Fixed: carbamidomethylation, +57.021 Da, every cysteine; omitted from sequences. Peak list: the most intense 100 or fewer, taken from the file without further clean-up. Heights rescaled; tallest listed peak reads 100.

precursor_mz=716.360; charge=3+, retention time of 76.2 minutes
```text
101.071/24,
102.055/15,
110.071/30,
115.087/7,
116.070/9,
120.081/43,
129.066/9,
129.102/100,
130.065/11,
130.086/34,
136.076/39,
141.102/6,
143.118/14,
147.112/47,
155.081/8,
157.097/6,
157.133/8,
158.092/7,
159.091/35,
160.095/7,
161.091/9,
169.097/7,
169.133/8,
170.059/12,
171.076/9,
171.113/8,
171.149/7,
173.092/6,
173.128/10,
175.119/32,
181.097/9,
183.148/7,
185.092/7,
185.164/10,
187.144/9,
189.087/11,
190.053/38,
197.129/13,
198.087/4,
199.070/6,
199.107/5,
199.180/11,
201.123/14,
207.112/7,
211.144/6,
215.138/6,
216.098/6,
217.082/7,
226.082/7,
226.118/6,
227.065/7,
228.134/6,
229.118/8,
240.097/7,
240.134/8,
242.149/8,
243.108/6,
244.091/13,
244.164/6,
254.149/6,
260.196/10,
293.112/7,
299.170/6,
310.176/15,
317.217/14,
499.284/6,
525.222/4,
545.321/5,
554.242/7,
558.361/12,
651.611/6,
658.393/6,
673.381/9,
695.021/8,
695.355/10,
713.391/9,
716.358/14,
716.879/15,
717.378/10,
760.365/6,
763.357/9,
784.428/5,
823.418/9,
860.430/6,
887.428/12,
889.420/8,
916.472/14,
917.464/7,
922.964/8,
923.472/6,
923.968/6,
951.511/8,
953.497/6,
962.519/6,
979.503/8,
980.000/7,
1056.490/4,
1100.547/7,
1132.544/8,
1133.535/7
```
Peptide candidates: {"(ac)-M(ox)LGLREEKSEDQDLQGLK": "99%"}
Modifications: acetylation on the N-terminus and oxidation on M1; Chemical formula: C89H151N25O34S; Calculated mass: 2146.0576 Da; Share of listed intensity explained: 35%; Organism: Homo sapiens
Peak annotations:
- immonium Q, 101.071
- immonium E, 102.055
- y1-H2O, 129.102
- y1-NH3, 130.086
- y1, 147.112
- b1, 190.053
- y2, 260.196
- internal LQG, 299.170
- y3, 317.217
- y5, 558.361
- y6, 673.381
- parent-CH4SO+++, 695.021
- parent-CH4SO+++ isotope, 695.355
- parent+++, 716.358
- b7, 887.428
- y8, 916.472
- y16++, 922.964
- y16++ isotope, 923.472
- y16++ 2nd isotope, 923.968
- y17++, 979.503
- y17++ isotope, 980.000
- y10, 1132.544

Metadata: Sample source (organism): Homo sapiens. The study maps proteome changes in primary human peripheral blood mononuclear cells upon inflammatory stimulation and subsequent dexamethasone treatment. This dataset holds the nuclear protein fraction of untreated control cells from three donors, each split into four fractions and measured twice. Sample details: material: peripheral blood mononuclear cells; treatment: untreated control; extract: nuclear proteins; method: Q Exactive LC-MS/MS. Fragmentation | HCD.